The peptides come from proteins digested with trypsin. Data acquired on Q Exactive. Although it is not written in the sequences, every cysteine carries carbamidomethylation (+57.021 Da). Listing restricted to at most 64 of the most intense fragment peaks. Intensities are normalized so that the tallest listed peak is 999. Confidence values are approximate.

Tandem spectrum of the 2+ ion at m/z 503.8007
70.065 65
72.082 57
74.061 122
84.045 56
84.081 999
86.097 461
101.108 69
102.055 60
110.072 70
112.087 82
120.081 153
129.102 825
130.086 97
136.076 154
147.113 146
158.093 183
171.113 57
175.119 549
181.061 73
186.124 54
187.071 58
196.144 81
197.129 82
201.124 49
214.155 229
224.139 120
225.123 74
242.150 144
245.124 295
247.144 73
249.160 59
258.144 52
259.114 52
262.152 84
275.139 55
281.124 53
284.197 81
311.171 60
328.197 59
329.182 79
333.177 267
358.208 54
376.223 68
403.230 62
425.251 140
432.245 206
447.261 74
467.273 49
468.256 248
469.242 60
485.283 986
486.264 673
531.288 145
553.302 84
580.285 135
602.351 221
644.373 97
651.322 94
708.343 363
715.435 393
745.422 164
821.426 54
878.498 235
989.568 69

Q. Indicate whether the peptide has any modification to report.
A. None to report.

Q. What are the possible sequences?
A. KYLVAVGEK
Estimated confidence: very high

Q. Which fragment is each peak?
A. 72.082 -> immonium V, 84.045 -> immonium E-H2O, 84.081 -> immonium K-NH3, 86.097 -> immonium L/I, 101.108 -> a1, 102.055 -> immonium E, 129.102 -> y1-H2O, 130.086 -> y1-NH3, 136.076 -> immonium Y, 147.113 -> y1, 258.144 -> y2-H2O, 275.139 -> b2-NH3, 284.197 -> LVA internal, 333.177 -> y3, 376.223 -> YLV internal, 432.245 -> y4, 447.261 -> YLVA internal, 602.351 -> y6, 715.435 -> y7, 878.498 -> y8
Likely interfering peptide: ADLGAYQNR, 2+, precursor 504.25. Ions: 175.119 -> y1, 187.071 -> b2, 580.285 -> y4, 651.322 -> y5, 708.343 -> y6, 821.426 -> y7